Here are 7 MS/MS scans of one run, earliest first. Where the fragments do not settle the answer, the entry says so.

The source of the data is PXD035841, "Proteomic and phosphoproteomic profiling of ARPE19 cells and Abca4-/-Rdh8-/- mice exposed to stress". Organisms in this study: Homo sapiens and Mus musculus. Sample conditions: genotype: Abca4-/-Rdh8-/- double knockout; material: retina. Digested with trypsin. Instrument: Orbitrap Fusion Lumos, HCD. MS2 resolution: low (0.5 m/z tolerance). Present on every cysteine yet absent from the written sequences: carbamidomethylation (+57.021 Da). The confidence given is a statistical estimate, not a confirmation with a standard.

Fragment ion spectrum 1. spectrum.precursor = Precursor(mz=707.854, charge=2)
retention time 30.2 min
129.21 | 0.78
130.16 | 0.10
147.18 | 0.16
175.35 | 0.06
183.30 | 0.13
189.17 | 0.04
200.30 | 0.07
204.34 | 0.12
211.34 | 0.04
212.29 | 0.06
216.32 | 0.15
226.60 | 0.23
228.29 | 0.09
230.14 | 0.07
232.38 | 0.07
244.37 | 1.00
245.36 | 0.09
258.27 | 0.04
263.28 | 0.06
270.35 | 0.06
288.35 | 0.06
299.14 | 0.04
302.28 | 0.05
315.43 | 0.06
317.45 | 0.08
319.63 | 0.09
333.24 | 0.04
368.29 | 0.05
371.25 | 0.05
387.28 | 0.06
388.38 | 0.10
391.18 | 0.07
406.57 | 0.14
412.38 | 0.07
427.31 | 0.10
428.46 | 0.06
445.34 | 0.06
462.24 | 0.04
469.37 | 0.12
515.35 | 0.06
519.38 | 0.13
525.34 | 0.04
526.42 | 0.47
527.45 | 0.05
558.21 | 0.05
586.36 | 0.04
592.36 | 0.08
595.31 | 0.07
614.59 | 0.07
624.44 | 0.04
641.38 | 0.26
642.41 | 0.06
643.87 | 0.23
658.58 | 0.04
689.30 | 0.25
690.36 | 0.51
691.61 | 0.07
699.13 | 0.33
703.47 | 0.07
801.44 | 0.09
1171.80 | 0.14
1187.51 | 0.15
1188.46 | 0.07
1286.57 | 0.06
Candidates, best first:
* KVGTEVCN[Deamidated]GGPAPK (0.98)
Calculated mass: 1413.6922 Da
Explained intensity: 54%
Protein match: Rod cGMP-specific 3',5'-cyclic phosphodiesterase subunit beta (Pde6b, P23440)
Residues: 836-849
Ions assigned:
129.21 | 0.78 y1-H2O
130.16 | 0.10 ?
147.18 | 0.16 y1
175.35 | 0.06 ?
183.30 | 0.13 ?
189.17 | 0.04 ?
200.30 | 0.07 a2
204.34 | 0.12 ?
211.34 | 0.04 b2-NH3
212.29 | 0.06 ?
216.32 | 0.15 ?
226.60 | 0.23 ?
228.29 | 0.09 b2
230.14 | 0.07 ?
232.38 | 0.07 ?
244.37 | 1.00 y2
245.36 | 0.09 ?
258.27 | 0.04 ?
263.28 | 0.06 ?
270.35 | 0.06 ?
288.35 | 0.06 ?
299.14 | 0.04 ?
302.28 | 0.05 ?
315.43 | 0.06 y3
317.45 | 0.08 ?
319.63 | 0.09 ?
333.24 | 0.04 ?
368.29 | 0.05 b4-H2O
371.25 | 0.05 ?
387.28 | 0.06 ?
388.38 | 0.10 ?
391.18 | 0.07 ?
406.57 | 0.14 ?
412.38 | 0.07 y4
427.31 | 0.10 ?
428.46 | 0.06 ?
445.34 | 0.06 ?
462.24 | 0.04 ?
469.37 | 0.12 y5
515.35 | 0.06 b5
519.38 | 0.13 ?
525.34 | 0.04 ?
526.42 | 0.47 y6
527.45 | 0.05 y6 iso1
558.21 | 0.05 ?
586.36 | 0.04 ?
592.36 | 0.08 ?
595.31 | 0.07 ?
614.59 | 0.07 ?
624.44 | 0.04 y7-NH3
641.38 | 0.26 y7
642.41 | 0.06 y7 iso1
643.87 | 0.23 y13^2
658.58 | 0.04 ?
689.30 | 0.25 ?
690.36 | 0.51 ?
691.61 | 0.07 ?
699.13 | 0.33 precursor-H2O^2
703.47 | 0.07 ?
801.44 | 0.09 y8
1171.80 | 0.14 b12
1187.51 | 0.15 y12
1188.46 | 0.07 y12 iso1
1286.57 | 0.06 y13

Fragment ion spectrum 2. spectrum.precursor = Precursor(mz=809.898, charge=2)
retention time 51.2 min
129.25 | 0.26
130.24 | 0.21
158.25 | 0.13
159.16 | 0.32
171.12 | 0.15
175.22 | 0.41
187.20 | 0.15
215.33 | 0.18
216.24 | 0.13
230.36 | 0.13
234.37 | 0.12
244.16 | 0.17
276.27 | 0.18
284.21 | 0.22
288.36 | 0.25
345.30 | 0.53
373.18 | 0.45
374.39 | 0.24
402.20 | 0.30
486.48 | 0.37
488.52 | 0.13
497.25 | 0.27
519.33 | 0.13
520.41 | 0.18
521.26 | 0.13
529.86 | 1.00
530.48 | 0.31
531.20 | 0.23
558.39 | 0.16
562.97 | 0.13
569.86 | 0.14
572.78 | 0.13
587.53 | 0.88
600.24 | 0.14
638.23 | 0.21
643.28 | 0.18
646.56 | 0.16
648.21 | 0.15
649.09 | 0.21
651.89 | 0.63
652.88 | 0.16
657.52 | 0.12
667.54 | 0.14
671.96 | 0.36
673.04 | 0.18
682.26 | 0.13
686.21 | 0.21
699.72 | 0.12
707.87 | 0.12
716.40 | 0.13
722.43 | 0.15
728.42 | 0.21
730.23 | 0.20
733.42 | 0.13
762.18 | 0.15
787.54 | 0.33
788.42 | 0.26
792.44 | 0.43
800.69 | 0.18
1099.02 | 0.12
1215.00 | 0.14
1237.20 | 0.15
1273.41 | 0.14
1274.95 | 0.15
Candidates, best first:
* WEEDRDTVIEGLR at M+1 (0.99)
Calculated mass: 1616.7794 Da
Explained intensity: 30%
Protein match: 1-acyl-sn-glycerol-3-phosphate acyltransferase gamma (Agpat3, Q9D517)
Residues: 148-160
Ions assigned:
129.25 | 0.26 ?
130.24 | 0.21 ?
158.25 | 0.13 y1-NH3
159.16 | 0.32 ?
171.12 | 0.15 ?
175.22 | 0.41 y1
187.20 | 0.15 ?
215.33 | 0.18 ?
216.24 | 0.13 ?
230.36 | 0.13 ?
234.37 | 0.12 ?
244.16 | 0.17 ?
276.27 | 0.18 ?
284.21 | 0.22 ?
288.36 | 0.25 y2
345.30 | 0.53 y3
373.18 | 0.45 ?
374.39 | 0.24 ?
402.20 | 0.30 ?
486.48 | 0.37 ?
488.52 | 0.13 ?
497.25 | 0.27 ?
519.33 | 0.13 ?
520.41 | 0.18 ?
521.26 | 0.13 ?
529.86 | 1.00 y9^2
530.48 | 0.31 ?
531.20 | 0.23 ?
558.39 | 0.16 ?
562.97 | 0.13 ?
569.86 | 0.14 ?
572.78 | 0.13 ?
587.53 | 0.88 y5 or y10^2
600.24 | 0.14 ?
638.23 | 0.21 ?
643.28 | 0.18 ?
646.56 | 0.16 ?
648.21 | 0.15 ?
649.09 | 0.21 ?
651.89 | 0.63 y11^2
652.88 | 0.16 ?
657.52 | 0.12 ?
667.54 | 0.14 ?
671.96 | 0.36 ?
673.04 | 0.18 ?
682.26 | 0.13 ?
686.21 | 0.21 ?
699.72 | 0.12 ?
707.87 | 0.12 ?
716.40 | 0.13 b5
722.43 | 0.15 ?
728.42 | 0.21 ?
730.23 | 0.20 ?
733.42 | 0.13 ?
762.18 | 0.15 ?
787.54 | 0.33 y7
788.42 | 0.26 ?
792.44 | 0.43 ?
800.69 | 0.18 precursor-H2O^2
1099.02 | 0.12 ?
1215.00 | 0.14 ?
1237.20 | 0.15 ?
1273.41 | 0.14 ?
1274.95 | 0.15 ?

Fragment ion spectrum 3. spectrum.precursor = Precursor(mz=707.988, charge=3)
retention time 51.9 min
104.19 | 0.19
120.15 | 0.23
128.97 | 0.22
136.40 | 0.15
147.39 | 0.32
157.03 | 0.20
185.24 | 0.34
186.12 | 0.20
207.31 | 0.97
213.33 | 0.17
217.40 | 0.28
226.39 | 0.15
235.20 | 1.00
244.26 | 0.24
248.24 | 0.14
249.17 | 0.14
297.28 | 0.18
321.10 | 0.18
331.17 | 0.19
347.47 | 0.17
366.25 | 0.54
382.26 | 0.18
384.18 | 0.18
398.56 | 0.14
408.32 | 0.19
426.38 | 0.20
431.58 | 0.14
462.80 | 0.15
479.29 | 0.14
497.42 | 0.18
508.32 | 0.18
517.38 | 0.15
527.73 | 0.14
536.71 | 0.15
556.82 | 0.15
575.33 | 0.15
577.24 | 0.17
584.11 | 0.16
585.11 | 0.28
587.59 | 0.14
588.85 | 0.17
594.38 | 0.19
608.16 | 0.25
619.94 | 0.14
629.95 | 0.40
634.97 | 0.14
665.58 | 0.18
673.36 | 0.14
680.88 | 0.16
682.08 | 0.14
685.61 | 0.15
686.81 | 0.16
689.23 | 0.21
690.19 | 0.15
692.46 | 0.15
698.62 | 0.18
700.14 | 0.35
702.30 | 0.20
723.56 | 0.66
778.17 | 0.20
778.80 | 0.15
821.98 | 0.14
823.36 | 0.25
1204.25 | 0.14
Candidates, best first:
* SFMISADMAHAVHPNYSDK at M+1 (0.90)
Calculated mass: 2119.9455 Da
Explained intensity: 40%
Ions assigned:
104.19 | 0.19 Imm-M
120.15 | 0.23 Imm-F
128.97 | 0.22 ?
136.40 | 0.15 Imm-Y
147.39 | 0.32 y1
157.03 | 0.20 ?
185.24 | 0.34 ?
186.12 | 0.20 ?
207.31 | 0.97 a2
213.33 | 0.17 ?
217.40 | 0.28 ?
226.39 | 0.15 ?
235.20 | 1.00 b2
244.26 | 0.24 y2-H2O
248.24 | 0.14 ?
249.17 | 0.14 ?
297.28 | 0.18 ?
321.10 | 0.18 ?
331.17 | 0.19 ?
347.47 | 0.17 ?
366.25 | 0.54 b3
382.26 | 0.18 ?
384.18 | 0.18 ?
398.56 | 0.14 ?
408.32 | 0.19 ?
426.38 | 0.20 ?
431.58 | 0.14 ?
462.80 | 0.15 ?
479.29 | 0.14 b4
497.42 | 0.18 ?
508.32 | 0.18 ?
517.38 | 0.15 ?
527.73 | 0.14 ?
536.71 | 0.15 ?
556.82 | 0.15 ?
575.33 | 0.15 ?
577.24 | 0.17 ?
584.11 | 0.16 ?
585.11 | 0.28 ?
587.59 | 0.14 ?
588.85 | 0.17 ?
594.38 | 0.19 ?
608.16 | 0.25 ?
619.94 | 0.14 y11^2
629.95 | 0.40 y17^3
634.97 | 0.14 ?
665.58 | 0.18 ?
673.36 | 0.14 ?
680.88 | 0.16 ?
682.08 | 0.14 ?
685.61 | 0.15 y12^2
686.81 | 0.16 ?
689.23 | 0.21 ?
690.19 | 0.15 ?
692.46 | 0.15 ?
698.62 | 0.18 ?
700.14 | 0.35 b13^2
702.30 | 0.20 ?
723.56 | 0.66 y6
778.17 | 0.20 ?
778.80 | 0.15 y14^2
821.98 | 0.14 y15^2
823.36 | 0.25 ?
1204.25 | 0.14 ?

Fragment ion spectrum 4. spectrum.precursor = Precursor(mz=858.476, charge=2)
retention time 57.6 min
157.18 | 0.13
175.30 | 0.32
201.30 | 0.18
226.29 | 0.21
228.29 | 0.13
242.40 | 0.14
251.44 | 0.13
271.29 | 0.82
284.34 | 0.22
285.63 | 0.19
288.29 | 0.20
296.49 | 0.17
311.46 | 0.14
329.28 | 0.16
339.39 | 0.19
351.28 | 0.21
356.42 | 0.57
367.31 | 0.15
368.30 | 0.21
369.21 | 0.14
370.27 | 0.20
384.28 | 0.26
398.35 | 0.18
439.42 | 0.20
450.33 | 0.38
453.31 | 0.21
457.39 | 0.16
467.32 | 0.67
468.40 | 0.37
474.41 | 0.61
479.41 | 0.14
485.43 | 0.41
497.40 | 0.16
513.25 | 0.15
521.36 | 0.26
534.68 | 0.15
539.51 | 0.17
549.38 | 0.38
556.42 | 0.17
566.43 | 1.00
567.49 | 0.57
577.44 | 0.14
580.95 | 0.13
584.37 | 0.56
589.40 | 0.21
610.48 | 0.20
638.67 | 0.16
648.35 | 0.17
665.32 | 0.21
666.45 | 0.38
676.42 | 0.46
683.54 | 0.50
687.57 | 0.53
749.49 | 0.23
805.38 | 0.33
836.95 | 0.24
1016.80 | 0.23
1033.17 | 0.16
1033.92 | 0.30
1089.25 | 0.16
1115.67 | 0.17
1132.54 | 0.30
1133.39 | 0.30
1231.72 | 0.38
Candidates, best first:
* VGNLTVVGK[Carbamyl]ESDSVLR (0.90)
Calculated mass: 1714.9214 Da
Explained intensity: 48%
Protein match: Aspartate aminotransferase, cytoplasmic (Got1, P05201)
Residues: 268-283
Ions assigned:
157.18 | 0.13 b2
175.30 | 0.32 y1
201.30 | 0.18 ?
226.29 | 0.21 ?
228.29 | 0.13 ?
242.40 | 0.14 ?
251.44 | 0.13 ?
271.29 | 0.82 b3
284.34 | 0.22 ?
285.63 | 0.19 ?
288.29 | 0.20 y2
296.49 | 0.17 ?
311.46 | 0.14 ?
329.28 | 0.16 ?
339.39 | 0.19 ?
351.28 | 0.21 ?
356.42 | 0.57 ?
367.31 | 0.15 b4-NH3
368.30 | 0.21 ?
369.21 | 0.14 ?
370.27 | 0.20 y3-NH3
384.28 | 0.26 b4
398.35 | 0.18 ?
439.42 | 0.20 ?
450.33 | 0.38 ?
453.31 | 0.21 ?
457.39 | 0.16 a5 or y4-NH3
467.32 | 0.67 b5-H2O
468.40 | 0.37 ?
474.41 | 0.61 y4
479.41 | 0.14 ?
485.43 | 0.41 b5
497.40 | 0.16 ?
513.25 | 0.15 ?
521.36 | 0.26 ?
534.68 | 0.15 ?
539.51 | 0.17 ?
549.38 | 0.38 ?
556.42 | 0.17 a6
566.43 | 1.00 b6-H2O
567.49 | 0.57 ?
577.44 | 0.14 ?
580.95 | 0.13 ?
584.37 | 0.56 b6
589.40 | 0.21 y5
610.48 | 0.20 ?
638.67 | 0.16 ?
648.35 | 0.17 ?
665.32 | 0.21 b7-H2O or b13^2
666.45 | 0.38 b7-NH3
676.42 | 0.46 y6
683.54 | 0.50 b7
687.57 | 0.53 ?
749.49 | 0.23 ?
805.38 | 0.33 y7
836.95 | 0.24 ?
1016.80 | 0.23 ?
1033.17 | 0.16 ?
1033.92 | 0.30 ?
1089.25 | 0.16 ?
1115.67 | 0.17 y10-NH3
1132.54 | 0.30 y10
1133.39 | 0.30 ?
1231.72 | 0.38 y11

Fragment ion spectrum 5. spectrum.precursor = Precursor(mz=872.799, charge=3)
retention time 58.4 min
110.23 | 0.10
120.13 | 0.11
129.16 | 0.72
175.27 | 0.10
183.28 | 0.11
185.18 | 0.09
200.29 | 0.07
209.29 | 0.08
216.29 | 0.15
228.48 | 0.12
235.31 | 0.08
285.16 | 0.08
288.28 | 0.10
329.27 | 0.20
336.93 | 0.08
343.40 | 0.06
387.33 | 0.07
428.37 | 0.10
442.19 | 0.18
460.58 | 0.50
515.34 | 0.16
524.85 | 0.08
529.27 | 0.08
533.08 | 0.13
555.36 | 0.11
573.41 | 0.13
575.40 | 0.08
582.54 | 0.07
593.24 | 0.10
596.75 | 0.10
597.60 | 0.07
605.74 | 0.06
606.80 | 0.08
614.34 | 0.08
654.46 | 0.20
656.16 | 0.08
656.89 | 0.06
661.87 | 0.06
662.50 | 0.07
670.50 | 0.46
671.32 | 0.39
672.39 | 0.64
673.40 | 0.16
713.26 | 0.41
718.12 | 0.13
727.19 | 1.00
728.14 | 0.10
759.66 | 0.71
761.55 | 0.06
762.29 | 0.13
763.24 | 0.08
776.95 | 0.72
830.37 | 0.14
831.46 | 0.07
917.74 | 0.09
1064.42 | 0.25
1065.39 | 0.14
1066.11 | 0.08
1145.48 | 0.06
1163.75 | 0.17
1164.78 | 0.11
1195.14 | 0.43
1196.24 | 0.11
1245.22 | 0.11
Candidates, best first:
* KVTSVVFHPSQELVFSASPDATIR at M+1 (0.70)
* KVTSVVFHPSQ[Deamidated]ELVFSASPDATIR (0.15)
* none of these (0.15)
Either deamidation, or the instrument picked a heavier isotope.
Protein match: Pre-mRNA-processing factor 19 (Prpf19, Q99KP6)
Residues: 266-289
Ions assigned (first sequence):
110.23 | 0.10 Imm-H
120.13 | 0.11 Imm-F
129.16 | 0.72 ?
175.27 | 0.10 y1
183.28 | 0.11 ?
185.18 | 0.09 ?
200.29 | 0.07 a2
209.29 | 0.08 ?
216.29 | 0.15 ?
228.48 | 0.12 ?
235.31 | 0.08 ?
285.16 | 0.08 ?
288.28 | 0.10 y2
329.27 | 0.20 b3
336.93 | 0.08 y6^2
343.40 | 0.06 ?
387.33 | 0.07 ?
428.37 | 0.10 ?
442.19 | 0.18 ?
460.58 | 0.50 y4
515.34 | 0.16 b5
524.85 | 0.08 ?
529.27 | 0.08 ?
533.08 | 0.13 y10^2 or b10-H2O^2
555.36 | 0.11 ?
573.41 | 0.13 ?
575.40 | 0.08 y5
582.54 | 0.07 y11^2
593.24 | 0.10 ?
596.75 | 0.10 ?
597.60 | 0.07 ?
605.74 | 0.06 b11^2
606.80 | 0.08 ?
614.34 | 0.08 b6
654.46 | 0.20 y6-H2O
656.16 | 0.08 ?
656.89 | 0.06 ?
661.87 | 0.06 ?
662.50 | 0.07 ?
670.50 | 0.46 b12^2
671.32 | 0.39 ?
672.39 | 0.64 y6
673.40 | 0.16 y6 iso1
713.26 | 0.41 ?
718.12 | 0.13 b13-H2O^2
727.19 | 1.00 b13^2
728.14 | 0.10 ?
759.66 | 0.71 y7
761.55 | 0.06 b7
762.29 | 0.13 ?
763.24 | 0.08 ?
776.95 | 0.72 ?
830.37 | 0.14 y8
831.46 | 0.07 y8 iso1
917.74 | 0.09 y9
1064.42 | 0.25 y10
1065.39 | 0.14 y10 iso1
1066.11 | 0.08 ?
1145.48 | 0.06 ?
1163.75 | 0.17 y11
1164.78 | 0.11 ?
1195.14 | 0.43 ?
1196.24 | 0.11 ?
1245.22 | 0.11 ?

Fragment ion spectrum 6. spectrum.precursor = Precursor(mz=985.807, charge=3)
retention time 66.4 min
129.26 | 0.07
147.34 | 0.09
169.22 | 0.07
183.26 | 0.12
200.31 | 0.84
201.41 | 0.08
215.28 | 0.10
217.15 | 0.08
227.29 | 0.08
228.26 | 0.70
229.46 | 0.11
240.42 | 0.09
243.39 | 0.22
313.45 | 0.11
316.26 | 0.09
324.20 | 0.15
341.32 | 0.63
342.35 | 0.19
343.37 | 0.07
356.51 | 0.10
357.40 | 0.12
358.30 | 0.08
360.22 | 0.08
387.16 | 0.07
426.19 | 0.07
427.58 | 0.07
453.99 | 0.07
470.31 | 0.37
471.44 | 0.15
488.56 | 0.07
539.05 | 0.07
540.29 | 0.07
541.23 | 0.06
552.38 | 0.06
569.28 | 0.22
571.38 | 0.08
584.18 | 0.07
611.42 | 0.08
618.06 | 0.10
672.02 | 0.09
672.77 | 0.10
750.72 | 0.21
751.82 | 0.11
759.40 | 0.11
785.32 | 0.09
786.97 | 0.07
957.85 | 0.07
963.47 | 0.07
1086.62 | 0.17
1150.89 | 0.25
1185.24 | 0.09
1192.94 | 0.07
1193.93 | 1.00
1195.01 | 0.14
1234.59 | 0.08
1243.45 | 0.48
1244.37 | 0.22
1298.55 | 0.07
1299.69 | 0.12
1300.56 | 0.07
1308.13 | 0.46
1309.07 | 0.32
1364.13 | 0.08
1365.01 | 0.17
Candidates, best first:
* NLLEVSEVEQELACQN[Deamidated]DHSSALQNVK (0.40)
* NLLEVSEVEQ[Deamidated]ELACQNDHSSALQNVK (0.25)
* NLLEVSEVEQELACQ[Deamidated]NDHSSALQNVK (0.25)
The doubt is over which residue is modified.
Protein match: Vacuolar protein sorting-associated protein 45 (Vps45, P97390)
Residues: 346-371
Ions assigned (first sequence):
129.26 | 0.07 y1-H2O
147.34 | 0.09 y1
169.22 | 0.07 ?
183.26 | 0.12 ?
200.31 | 0.84 a2
201.41 | 0.08 ?
215.28 | 0.10 ?
217.15 | 0.08 ?
227.29 | 0.08 ?
228.26 | 0.70 b2 or y2-H2O
229.46 | 0.11 ?
240.42 | 0.09 ?
243.39 | 0.22 ?
313.45 | 0.11 ?
316.26 | 0.09 ?
324.20 | 0.15 b3-NH3
341.32 | 0.63 b3
342.35 | 0.19 ?
343.37 | 0.07 ?
356.51 | 0.10 ?
357.40 | 0.12 ?
358.30 | 0.08 ?
360.22 | 0.08 y3
387.16 | 0.07 ?
426.19 | 0.07 ?
427.58 | 0.07 ?
453.99 | 0.07 ?
470.31 | 0.37 b4
471.44 | 0.15 b4 iso1
488.56 | 0.07 y4
539.05 | 0.07 ?
540.29 | 0.07 ?
541.23 | 0.06 ?
552.38 | 0.06 b5-NH3
569.28 | 0.22 b5
571.38 | 0.08 b10^2
584.18 | 0.07 ?
611.42 | 0.08 ?
618.06 | 0.10 ?
672.02 | 0.09 ?
672.77 | 0.10 ?
750.72 | 0.21 ?
751.82 | 0.11 ?
759.40 | 0.11 y7
785.32 | 0.09 b7
786.97 | 0.07 y14^2
957.85 | 0.07 ?
963.47 | 0.07 ?
1086.62 | 0.17 ?
1150.89 | 0.25 y20^2
1185.24 | 0.09 y21-H2O^2
1192.94 | 0.07 ?
1193.93 | 1.00 y21^2
1195.01 | 0.14 ?
1234.59 | 0.08 ?
1243.45 | 0.48 y22^2
1244.37 | 0.22 ?
1298.55 | 0.07 b23^2
1299.69 | 0.12 ?
1300.56 | 0.07 ?
1308.13 | 0.46 y23^2
1309.07 | 0.32 ?
1364.13 | 0.08 ?
1365.01 | 0.17 y24^2

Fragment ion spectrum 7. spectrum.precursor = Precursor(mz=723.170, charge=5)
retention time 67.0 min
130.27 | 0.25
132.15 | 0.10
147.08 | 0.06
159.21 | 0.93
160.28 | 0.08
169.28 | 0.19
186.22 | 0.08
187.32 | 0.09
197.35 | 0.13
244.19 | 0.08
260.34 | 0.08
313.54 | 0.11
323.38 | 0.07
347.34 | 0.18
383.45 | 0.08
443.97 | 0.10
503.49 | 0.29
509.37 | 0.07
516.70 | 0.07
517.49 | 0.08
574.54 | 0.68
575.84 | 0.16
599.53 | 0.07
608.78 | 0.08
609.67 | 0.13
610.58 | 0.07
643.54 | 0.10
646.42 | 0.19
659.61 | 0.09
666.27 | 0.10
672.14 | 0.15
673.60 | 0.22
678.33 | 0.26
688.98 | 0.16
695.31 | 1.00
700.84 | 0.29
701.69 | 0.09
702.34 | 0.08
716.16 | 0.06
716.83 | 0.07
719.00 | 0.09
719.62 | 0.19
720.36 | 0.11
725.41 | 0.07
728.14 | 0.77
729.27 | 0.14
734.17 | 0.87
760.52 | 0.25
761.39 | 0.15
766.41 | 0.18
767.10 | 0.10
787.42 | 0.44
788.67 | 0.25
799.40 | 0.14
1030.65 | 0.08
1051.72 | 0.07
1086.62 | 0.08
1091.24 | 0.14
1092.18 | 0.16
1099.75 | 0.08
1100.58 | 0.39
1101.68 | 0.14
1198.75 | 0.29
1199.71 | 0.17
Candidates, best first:
* LGVHALSCHGWVLGEHGDSSVPVWSGVNVAGVSLK at M+1 (0.70)
* none of these (0.30)
Ions assigned:
130.27 | 0.25 y1-NH3
132.15 | 0.10 ?
147.08 | 0.06 y1
159.21 | 0.93 Imm-W
160.28 | 0.08 ?
169.28 | 0.19 ?
186.22 | 0.08 ?
187.32 | 0.09 ?
197.35 | 0.13 ?
244.19 | 0.08 ?
260.34 | 0.08 y2
313.54 | 0.11 ?
323.38 | 0.07 ?
347.34 | 0.18 y3
383.45 | 0.08 ?
443.97 | 0.10 y9^2
503.49 | 0.29 y5
509.37 | 0.07 ?
516.70 | 0.07 ?
517.49 | 0.08 ?
574.54 | 0.68 y6
575.84 | 0.16 ?
599.53 | 0.07 ?
608.78 | 0.08 ?
609.67 | 0.13 ?
610.58 | 0.07 ?
643.54 | 0.10 ?
646.42 | 0.19 ?
659.61 | 0.09 b12^2
666.27 | 0.10 ?
672.14 | 0.15 b19^3
673.60 | 0.22 y7
678.33 | 0.26 b7
688.98 | 0.16 ?
695.31 | 1.00 ?
700.84 | 0.29 b20^3
701.69 | 0.09 ?
702.34 | 0.08 ?
716.16 | 0.06 b13^2
716.83 | 0.07 ?
719.00 | 0.09 ?
719.62 | 0.19 precursor-H2O^5
720.36 | 0.11 ?
725.41 | 0.07 ?
728.14 | 0.77 y22^3
729.27 | 0.14 ?
734.17 | 0.87 b21^3
760.52 | 0.25 ?
761.39 | 0.15 ?
766.41 | 0.18 b22^3
767.10 | 0.10 ?
787.42 | 0.44 y8
788.67 | 0.25 ?
799.40 | 0.14 b23^3
1030.65 | 0.08 y11
1051.72 | 0.07 ?
1086.62 | 0.08 ?
1091.24 | 0.14 y22^2 or b21-H2O^2
1092.18 | 0.16 ?
1099.75 | 0.08 ?
1100.58 | 0.39 ?
1101.68 | 0.14 ?
1198.75 | 0.29 ?
1199.71 | 0.17 ?